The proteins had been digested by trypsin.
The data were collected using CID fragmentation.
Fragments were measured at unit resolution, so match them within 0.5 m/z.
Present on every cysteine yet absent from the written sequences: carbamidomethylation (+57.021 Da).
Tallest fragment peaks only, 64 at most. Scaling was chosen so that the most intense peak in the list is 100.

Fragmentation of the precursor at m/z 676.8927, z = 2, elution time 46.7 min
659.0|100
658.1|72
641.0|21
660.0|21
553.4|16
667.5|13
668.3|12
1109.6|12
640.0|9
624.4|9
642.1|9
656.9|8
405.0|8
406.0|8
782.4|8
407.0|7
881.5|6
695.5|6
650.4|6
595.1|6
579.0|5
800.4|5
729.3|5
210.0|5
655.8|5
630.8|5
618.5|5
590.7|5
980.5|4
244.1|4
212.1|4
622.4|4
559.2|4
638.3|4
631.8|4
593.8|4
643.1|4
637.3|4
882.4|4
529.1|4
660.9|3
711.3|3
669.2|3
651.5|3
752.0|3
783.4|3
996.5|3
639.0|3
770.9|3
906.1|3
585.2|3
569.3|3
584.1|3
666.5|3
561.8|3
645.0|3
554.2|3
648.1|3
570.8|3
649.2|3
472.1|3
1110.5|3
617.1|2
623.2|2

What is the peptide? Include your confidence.
TATVVGEAAPVLPK
ID confidence: firm

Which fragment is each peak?
y2 = 244.1, y5 = 553.4, y5 iso1 = 554.2, y6 = 624.4, parent-H2O++ = 667.5, y7 = 695.5, b8-H2O = 711.3, b8 = 729.3, b9-H2O = 782.4, b9-H2O iso1 = 783.4, b9 = 800.4, y9 = 881.5, y9 iso1 = 882.4, y10 = 980.5, b11 = 996.5, b12 = 1109.6, b12 iso1 = 1110.5

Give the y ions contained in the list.
y2, y5, y6, y7, y9 and y10.

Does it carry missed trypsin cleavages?
Zero.

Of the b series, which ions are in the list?
b8, b9, b11 and b12.